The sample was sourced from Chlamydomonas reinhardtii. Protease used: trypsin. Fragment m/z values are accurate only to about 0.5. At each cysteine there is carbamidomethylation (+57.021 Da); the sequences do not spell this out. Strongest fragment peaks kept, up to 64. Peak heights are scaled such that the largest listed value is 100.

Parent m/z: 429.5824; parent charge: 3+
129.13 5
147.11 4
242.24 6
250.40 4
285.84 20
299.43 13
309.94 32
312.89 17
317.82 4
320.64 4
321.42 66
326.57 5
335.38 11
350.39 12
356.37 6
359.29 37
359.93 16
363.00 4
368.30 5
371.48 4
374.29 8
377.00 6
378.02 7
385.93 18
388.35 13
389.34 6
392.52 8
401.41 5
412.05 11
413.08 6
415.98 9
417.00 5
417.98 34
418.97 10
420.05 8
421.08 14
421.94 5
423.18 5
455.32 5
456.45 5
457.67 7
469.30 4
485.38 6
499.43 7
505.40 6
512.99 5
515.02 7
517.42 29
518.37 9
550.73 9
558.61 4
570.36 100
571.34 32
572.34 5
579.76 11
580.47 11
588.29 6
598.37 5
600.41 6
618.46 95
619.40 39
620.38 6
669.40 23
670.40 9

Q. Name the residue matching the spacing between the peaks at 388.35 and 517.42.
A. Peak-to-peak difference 129.07; matches glutamate (E), residue mass 129.04.

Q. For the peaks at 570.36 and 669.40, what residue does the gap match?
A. The separation is 99.04, consistent with valine (V) at residue mass 99.07.

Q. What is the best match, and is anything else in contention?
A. LRANDVTELKK
Posterior probability: 0.99

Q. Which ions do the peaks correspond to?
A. y1 at 147.11 | a2 at 242.24 | b5^2 at 285.84 | y5^2 at 309.94 | b6^2 at 335.38 | y6-18^2 at 350.39 | y6^2 at 359.29 | b7^2 at 385.93 | y3 at 388.35 | b4 at 455.32 | y4 at 517.42 | y4 isotope at 518.37 | b5 at 570.36 | b5 isotope at 571.34 | y5 at 618.46 | y5 isotope at 619.40 | b6 at 669.40 | b6 isotope at 670.40

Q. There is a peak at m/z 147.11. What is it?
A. It is y1 at m/z 147.11: the last residue (K), charge 1+.

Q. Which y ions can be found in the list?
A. y1, y3, y4, y5 and y6.

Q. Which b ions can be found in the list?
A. b4, b5, b6 and b7.